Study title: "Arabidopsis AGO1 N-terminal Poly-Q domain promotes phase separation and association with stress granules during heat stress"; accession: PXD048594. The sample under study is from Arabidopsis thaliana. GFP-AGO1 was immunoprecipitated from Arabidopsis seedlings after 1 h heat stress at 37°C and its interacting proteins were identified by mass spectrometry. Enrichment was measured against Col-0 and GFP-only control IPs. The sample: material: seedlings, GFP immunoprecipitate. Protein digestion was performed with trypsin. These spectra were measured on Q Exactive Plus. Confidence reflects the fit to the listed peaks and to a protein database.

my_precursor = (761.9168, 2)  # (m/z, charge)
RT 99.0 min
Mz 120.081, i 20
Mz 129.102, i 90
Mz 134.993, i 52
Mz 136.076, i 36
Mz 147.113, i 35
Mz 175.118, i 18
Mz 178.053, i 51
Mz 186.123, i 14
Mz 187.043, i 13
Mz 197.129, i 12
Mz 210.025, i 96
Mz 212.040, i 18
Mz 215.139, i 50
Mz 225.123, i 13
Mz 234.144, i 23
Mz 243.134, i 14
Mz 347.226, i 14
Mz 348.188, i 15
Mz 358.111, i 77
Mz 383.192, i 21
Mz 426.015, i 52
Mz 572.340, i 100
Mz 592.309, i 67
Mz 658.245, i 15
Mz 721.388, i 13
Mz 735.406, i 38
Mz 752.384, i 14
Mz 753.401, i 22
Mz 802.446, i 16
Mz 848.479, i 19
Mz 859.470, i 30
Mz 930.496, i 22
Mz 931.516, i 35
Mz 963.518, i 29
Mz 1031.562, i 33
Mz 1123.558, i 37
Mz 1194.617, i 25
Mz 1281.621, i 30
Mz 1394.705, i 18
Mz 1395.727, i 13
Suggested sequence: KSLYTAGPLPFNSK (confidence 0.99)
Modified residues: none; Chemical formula: C71H111N17O20; Calculated monoisotopic mass: 1521.8191 Da; Precursor error: -0.1 ppm; Matched intensity: 37%; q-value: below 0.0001; Precursor neutral mass: 1521.819 Da; Residues whose order the peaks leave open: K1-L3, P8-L9, P10-F11
Fragment annotation:
Mz 120.081, i 20, label Imm-F
Mz 129.102, i 90, label y1-18
Mz 134.993, i 52, label ?
Mz 136.076, i 36, label Imm-Y
Mz 147.113, i 35, label y1
Mz 175.118, i 18, label ?
Mz 178.053, i 51, label ?
Mz 186.123, i 14, label ?
Mz 187.043, i 13, label ?
Mz 197.129, i 12, label ?
Mz 210.025, i 96, label ?
Mz 212.040, i 18, label ?
Mz 215.139, i 50, label ?
Mz 225.123, i 13, label ?
Mz 234.144, i 23, label y2
Mz 243.134, i 14, label ?
Mz 347.226, i 14, label ?
Mz 348.188, i 15, label y3
Mz 358.111, i 77, label ?
Mz 383.192, i 21, label ?
Mz 426.015, i 52, label ?
Mz 572.340, i 100, label ?
Mz 592.309, i 67, label y5
Mz 658.245, i 15, label ?
Mz 721.388, i 13, label b7
Mz 735.406, i 38, label ?
Mz 752.384, i 14, label ?
Mz 753.401, i 22, label parent-17^2
Mz 802.446, i 16, label y7
Mz 848.479, i 19, label ?
Mz 859.470, i 30, label y8
Mz 930.496, i 22, label y9
Mz 931.516, i 35, label b9
Mz 963.518, i 29, label ?
Mz 1031.562, i 33, label y10
Mz 1123.558, i 37, label ?
Mz 1194.617, i 25, label y11
Mz 1281.621, i 30, label ?
Mz 1394.705, i 18, label ?
Mz 1395.727, i 13, label ?
Likely co-fragmented peptide: ELGTC(+57.02)DLYPQSLK, charge 2, m/z 762.37; its peaks: b2 243.134, y3 347.226, y5 572.340, y6 735.406, y8 963.518, y11 1281.621, y12 1394.705